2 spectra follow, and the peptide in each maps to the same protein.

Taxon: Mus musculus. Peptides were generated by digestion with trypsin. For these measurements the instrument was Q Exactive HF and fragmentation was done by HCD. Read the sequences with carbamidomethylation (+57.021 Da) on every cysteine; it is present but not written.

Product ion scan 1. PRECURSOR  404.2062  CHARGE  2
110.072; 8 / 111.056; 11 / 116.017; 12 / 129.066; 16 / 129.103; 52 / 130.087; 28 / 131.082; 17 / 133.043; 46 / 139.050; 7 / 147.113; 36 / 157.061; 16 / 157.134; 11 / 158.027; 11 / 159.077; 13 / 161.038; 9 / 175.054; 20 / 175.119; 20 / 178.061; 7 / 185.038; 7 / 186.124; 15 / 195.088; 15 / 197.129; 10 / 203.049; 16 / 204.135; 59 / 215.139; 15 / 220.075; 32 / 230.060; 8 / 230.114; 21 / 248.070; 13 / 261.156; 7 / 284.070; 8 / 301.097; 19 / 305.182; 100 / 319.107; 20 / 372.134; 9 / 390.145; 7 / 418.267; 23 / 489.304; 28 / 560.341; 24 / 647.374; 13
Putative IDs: {"CSAAITGK": "very high, 99%"}
Fragment ions: y1-H2O at 129.103, y1-NH3 at 130.087, internal-SA-CO at 131.082, a1 at 133.043, y1 at 147.113, internal-SA at 159.077, y2-H2O at 186.124, internal-IT-H2O at 197.129, y2 at 204.135, internal-IT at 215.139, a2 at 220.075, b2-H2O at 230.060, internal-SAA at 230.114, b2 at 248.070, b3-H2O at 301.097, y3 at 305.182, b3 at 319.107, b4-H2O at 372.134, b4 at 390.145, y4 at 418.267, y5 at 489.304, y6 at 560.341, y7 at 647.374

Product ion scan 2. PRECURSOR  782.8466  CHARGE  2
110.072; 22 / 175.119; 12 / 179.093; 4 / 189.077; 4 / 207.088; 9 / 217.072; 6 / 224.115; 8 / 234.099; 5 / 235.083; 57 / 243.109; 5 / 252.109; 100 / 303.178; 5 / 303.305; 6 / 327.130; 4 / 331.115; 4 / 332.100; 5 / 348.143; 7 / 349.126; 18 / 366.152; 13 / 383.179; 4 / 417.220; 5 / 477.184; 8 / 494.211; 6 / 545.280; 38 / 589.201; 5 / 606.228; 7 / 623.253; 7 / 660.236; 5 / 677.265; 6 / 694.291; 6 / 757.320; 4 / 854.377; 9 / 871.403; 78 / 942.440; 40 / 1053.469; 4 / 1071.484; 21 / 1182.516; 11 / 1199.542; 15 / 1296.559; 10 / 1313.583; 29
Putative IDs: {"NHNQEAPNDQNQR": "very high, 99%"}
Fragment ions: Imm-H at 110.072, y1 at 175.119, a2 at 224.115, b2-H2O at 234.099, b2-NH3 at 235.083, internal-NQ at 243.109, b2 at 252.109, y2 at 303.178, internal-PND at 327.130, b3-H2O at 348.143, b3-NH3 at 349.126, b3 at 366.152, y3 at 417.220, b4-NH3 at 477.184, b4 at 494.211, y4 at 545.280, b5-NH3 at 606.228, b5 at 623.253, b6-NH3 at 677.265, b6 at 694.291, y6-NH3 at 757.320, y7-NH3 at 854.377, y7 at 871.403, y8 at 942.440, y9-H2O at 1053.469, y9 at 1071.484, y10-NH3 at 1182.516, y10 at 1199.542, y11-NH3 at 1296.559, y11 at 1313.583

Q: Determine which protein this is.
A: Calcium-activated chloride channel regulator 1 (Clca1, Q9D7Z6).

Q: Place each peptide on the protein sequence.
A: CSAAITGK (187-194), NHNQEAPNDQNQR (255-267).

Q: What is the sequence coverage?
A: 2% of the protein: 21 of 913 residues.